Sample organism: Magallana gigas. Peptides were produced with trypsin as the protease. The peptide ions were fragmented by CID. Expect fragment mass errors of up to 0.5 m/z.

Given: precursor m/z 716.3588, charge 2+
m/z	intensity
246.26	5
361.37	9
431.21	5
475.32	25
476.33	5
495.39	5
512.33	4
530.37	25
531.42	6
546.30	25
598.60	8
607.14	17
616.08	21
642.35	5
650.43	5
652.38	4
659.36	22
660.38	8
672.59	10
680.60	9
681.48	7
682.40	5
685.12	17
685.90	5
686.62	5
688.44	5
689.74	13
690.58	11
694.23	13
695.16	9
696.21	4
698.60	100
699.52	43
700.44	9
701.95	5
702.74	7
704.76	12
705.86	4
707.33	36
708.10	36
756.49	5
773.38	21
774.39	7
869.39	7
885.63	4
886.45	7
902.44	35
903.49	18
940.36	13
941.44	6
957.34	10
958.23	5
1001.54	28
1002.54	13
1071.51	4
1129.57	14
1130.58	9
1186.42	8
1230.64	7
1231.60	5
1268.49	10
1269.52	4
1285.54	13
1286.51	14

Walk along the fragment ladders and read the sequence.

With m/z 716.3588 and charge 2+, the precursor has a neutral mass of 1430.703 Da.

y-ion series, C-terminus onward, starting at 19.018 (water plus a proton):
y2 246.26: +227.24 = perhaps A + R, or K/Q + V, or L/I + N (order unknown)
y3 361.37: +115.11 = D
y4 475.32: +113.95 = N
y5 546.30: +70.98 = A
y ion 902.44: +356.14 = a stretch that the mass alone does not identify
y ion 1001.54: +99.10 = V
y ion 1129.57: +128.03 = K/Q
y ion 1230.64: +101.07 = T
Step from the final y ion to the whole peptide (MH+): 201.07 = perhaps N + S (order unknown)

b fragments, read from the N-terminus, starting with one proton (1.007):
b ion 431.21: +430.20 = a stretch that the mass alone does not identify
b ion 530.37: +99.16 = V
b ion 886.45: +356.08 = a stretch that the mass alone does not identify
b ion 957.34: +70.89 = A
b ion 1071.51: +114.17 = N
b ion 1186.42: +114.91 = D
b ion 1285.54: +99.12 = V
Interval from the last b ion to the full peptide (MH+ less H2O): 128.16 = K/Q

Partial sequence: <gap 201.07>T(K/Q)V<gap 356.08>ANDV(K/Q).

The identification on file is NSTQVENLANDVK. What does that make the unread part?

201.07 Da is NS, whose residues add up to 201.075.
356.08 Da is ENL, whose residues add up to 356.170.
Calculated mass 1430.700 Da; observed 1430.703 Da.

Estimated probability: 99%
Ion assignments:
y2	246.26
y3	361.37
y4	475.32
y5	546.30
y8	902.44
y9	1001.54
y10	1129.57
y11	1230.64
y11^2	616.08
b4	431.21
b5	530.37
b8	886.45
b9	957.34
b10	1071.51
b11	1186.42
b12	1285.54
b5-H2O	512.33
b8-NH3	869.39
b9-NH3	940.36
b12-NH3	1268.49
y6 or b6	659.36
y7 or b7	773.38
precursor-H2O^2	707.33
y4 iso1	476.33
b5 iso1	531.42
y8 iso1	903.49
b9-NH3 iso1	941.44
b9 iso1	958.23
y9 iso1	1002.54
y10 iso1	1130.58
y11 iso1	1231.60
b12-NH3 iso1	1269.52